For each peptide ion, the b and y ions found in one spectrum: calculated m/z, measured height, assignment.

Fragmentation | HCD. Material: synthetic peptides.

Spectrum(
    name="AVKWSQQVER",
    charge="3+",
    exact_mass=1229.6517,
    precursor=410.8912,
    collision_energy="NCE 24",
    peak_list=[
    (171.113,15,"b2"),
    (175.119,7,"y1"),
    (202.119,2,"y3^2+"),
    (266.148,1,"y4^2+"),
    (286.663,1,"b5^2+"),
    (299.208,1,"b3"),
    (304.162,18,"y2"),
    (330.177,1,"y5^2+"),
    (350.692,5,"b6^2+"),
    (403.230,35,"y3"),
    (414.722,3,"b7^2+"),
    (466.733,2,"y7^2+"),
    (485.287,3,"b4"),
    (530.780,100,"y8^2+"),
    (531.289,85,"y4"),
    (572.319,7,"b5"),
    (580.315,13,"y9^2+"),
    (659.347,4,"y5"),
    (700.378,6,"b6"),
    (746.379,13,"y6"),
    (828.436,3,"b7"),
    (932.458,14,"y7")
]
)

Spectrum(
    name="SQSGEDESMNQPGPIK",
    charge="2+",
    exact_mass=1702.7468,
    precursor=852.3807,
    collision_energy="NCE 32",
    peak_list=[
    (147.113,8,"y1"),
    (216.098,61,"b2"),
    (260.197,1,"y2"),
    (303.130,13,"b3"),
    (357.250,11,"y3"),
    (360.151,1,"b4"),
    (414.271,9,"y4"),
    (489.194,3,"b5"),
    (511.324,100,"y5"),
    (604.221,4,"b6"),
    (639.382,5,"y6"),
    (733.263,1,"b7"),
    (744.835,1,"y14^2+"),
    (753.425,18,"y7"),
    (884.466,16,"y8"),
    (971.498,35,"y9"),
    (1065.379,2,"b10"),
    (1100.541,19,"y10"),
    (1193.438,3,"b11"),
    (1215.567,31,"y11"),
    (1344.610,7,"y12"),
    (1401.631,20,"y13"),
    (1488.663,38,"y14")
]
)

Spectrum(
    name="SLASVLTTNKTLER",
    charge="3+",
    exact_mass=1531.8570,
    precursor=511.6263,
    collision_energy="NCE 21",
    peak_list=[
    (175.119,1,"y1"),
    (201.123,19,"b2"),
    (272.160,4,"b3"),
    (304.162,1,"y2"),
    (359.193,1,"b4"),
    (380.719,1,"y6^2+"),
    (417.246,1,"y3"),
    (431.243,1,"y7^2+"),
    (458.261,1,"b5"),
    (481.767,2,"y8^2+"),
    (508.293,1,"b10^2+"),
    (518.293,1,"y4"),
    (538.309,6,"y9^2+"),
    (558.817,1,"b11^2+"),
    (571.345,1,"b6"),
    (587.843,5,"y10^2+"),
    (631.359,22,"y11^2+"),
    (666.878,100,"y12^2+"),
    (672.393,1,"b7"),
    (723.420,1,"y13^2+"),
    (760.431,1,"y6"),
    (861.479,1,"y7"),
    (962.527,1,"y8"),
    (1075.611,1,"y9")
]
)

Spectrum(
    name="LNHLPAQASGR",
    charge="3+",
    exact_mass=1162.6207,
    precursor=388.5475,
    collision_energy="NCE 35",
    peak_list=[
    (175.119,97,"y1"),
    (232.140,14,"y2"),
    (319.172,58,"y3"),
    (323.687,11,"b6^2+"),
    (365.193,82,"b3"),
    (390.210,100,"y4"),
    (478.277,43,"b4"),
    (518.268,29,"y5"),
    (589.305,9,"y6"),
    (686.358,11,"y7")
]
)

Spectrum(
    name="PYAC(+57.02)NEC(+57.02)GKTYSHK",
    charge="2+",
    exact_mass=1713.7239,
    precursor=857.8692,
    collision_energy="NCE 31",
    peak_list=[
    (261.123,61,"b2"),
    (284.172,44,"y2"),
    (332.160,49,"b3"),
    (371.204,34,"y3"),
    (492.191,23,"b4"),
    (534.267,14,"y4"),
    (635.315,35,"y5"),
    (692.293,31,"y11^2+"),
    (727.811,100,"y12^2+"),
    (735.277,15,"b6"),
    (784.816,41,"b13^2+"),
    (809.343,59,"y13^2+"),
    (820.431,32,"y7"),
    (980.462,46,"y8"),
    (1080.424,11,"b9"),
    (1109.504,25,"y9"),
    (1181.471,10,"b10"),
    (1223.547,37,"y10"),
    (1344.535,13,"b11"),
    (1383.578,40,"y11"),
    (1431.567,18,"b12"),
    (1454.615,32,"y12")
]
)